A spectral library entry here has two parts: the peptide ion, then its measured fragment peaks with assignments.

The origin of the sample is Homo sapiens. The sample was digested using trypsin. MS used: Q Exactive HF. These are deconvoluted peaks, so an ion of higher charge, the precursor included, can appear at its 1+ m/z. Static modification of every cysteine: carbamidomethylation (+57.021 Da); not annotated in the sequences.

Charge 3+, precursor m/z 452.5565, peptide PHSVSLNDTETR
102.06 119 immonium E
110.07 289 immonium H
120.08 97
129.10 220
136.08 175
147.11 90
158.09 109 y1-NH3
159.11 135 SV-CO internal
166.06 161
173.13 304 SL-CO internal
175.12 586 y1
183.11 74 SL-H2O internal
187.11 74 SV internal
197.12 92
201.12 735 SL internal
203.10 88
207.12 79 a2
214.90 95
219.11 157
229.12 170
230.08 116 ND internal
235.12 843 b2
254.63 86 b5++
259.14 148 y2-NH3
276.17 999 y2
283.11 374
304.14 110 b3-H2O
311.11 98
322.15 94 b3
343.21 239
376.19 87
387.20 182 y3-H2O
388.22 136
403.21 178 b4-H2O
405.21 854 y3
407.24 90
421.22 131 b4
472.23 100
473.21 81
475.26 116
490.24 665 b5-H2O
506.26 822 y4
506.27 74
507.27 114
508.25 657 b5
546.30 292
575.33 125
585.31 87
593.30 632
603.27 122 y5-H2O
603.32 291 b6-H2O
621.28 921 y5
621.33 158 b6
675.34 401
700.29 178
717.32 121 y6-H2O
718.30 307 y6-NH3
735.33 557 y6
756.37 166
766.35 492
796.42 86
839.40 406
840.50 634
904.50 899
How sure: confident

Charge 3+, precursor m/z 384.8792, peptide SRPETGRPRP
110.07 19
112.09 10 immonium R-NH3
115.09 18
116.07 22 y1
129.10 29
175.12 29
214.61 17
227.11 54 b2-NH3
244.14 22 b2
369.22 55 y3
442.24 10 a4
470.24 45 b4
565.32 17 y5-NH3
683.39 80 y6
784.40 26 b7
812.44 20 y7
892.46 10 y8-NH3
909.49 235 y8
1020.53 16 b9-NH3
1037.56 28 b9
1048.56 16 y9-NH3
1055.57 65
1093.57 47
1108.60 23
1122.61 18
1134.61 17
1152.62 999 prec
How sure: confident